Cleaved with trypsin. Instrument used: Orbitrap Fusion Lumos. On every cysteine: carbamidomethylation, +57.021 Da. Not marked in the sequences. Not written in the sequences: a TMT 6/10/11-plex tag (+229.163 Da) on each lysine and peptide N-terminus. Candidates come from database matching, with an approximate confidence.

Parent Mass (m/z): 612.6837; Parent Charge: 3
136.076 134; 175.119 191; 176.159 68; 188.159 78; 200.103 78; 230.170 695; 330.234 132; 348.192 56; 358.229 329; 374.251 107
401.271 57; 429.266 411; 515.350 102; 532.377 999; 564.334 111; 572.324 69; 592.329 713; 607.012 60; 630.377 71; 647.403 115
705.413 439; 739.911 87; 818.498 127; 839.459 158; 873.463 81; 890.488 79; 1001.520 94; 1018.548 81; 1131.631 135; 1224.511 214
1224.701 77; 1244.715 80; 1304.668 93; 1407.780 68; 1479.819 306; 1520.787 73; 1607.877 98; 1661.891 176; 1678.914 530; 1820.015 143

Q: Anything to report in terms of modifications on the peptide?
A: No.

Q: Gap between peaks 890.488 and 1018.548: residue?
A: The gap is 128.060, which matches glutamine (Q), residue mass 128.059.

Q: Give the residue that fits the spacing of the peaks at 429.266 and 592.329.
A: Difference 163.063, in line with tyrosine (Y) (residue mass 163.063).

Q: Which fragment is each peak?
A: 532.377 y2 | 592.329 b3 | 230.170 cleaved tag | 705.413 b4 | 429.266 b2 | 358.229 b1 | 175.119 y1 | 1131.631 y7 | 136.076 imm Y | 330.234 a1 | 818.498 b5 | 647.403 y3 | 564.334 a3 | 515.350 y2-NH3 | 1001.520 y6-NH3 | 1304.668 b9 | 739.911 y10^2 | 873.463 y5-NH3 | 1018.548 y6 | 1244.715 y8 | 890.488 y5 | 630.377 y3-NH3 | 1407.780 y9 | 607.012 precursor-NH3^3 | 401.271 a2 | 348.192 internal AYI

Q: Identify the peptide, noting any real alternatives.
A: {"QAYILQNEDKR": "very strong"}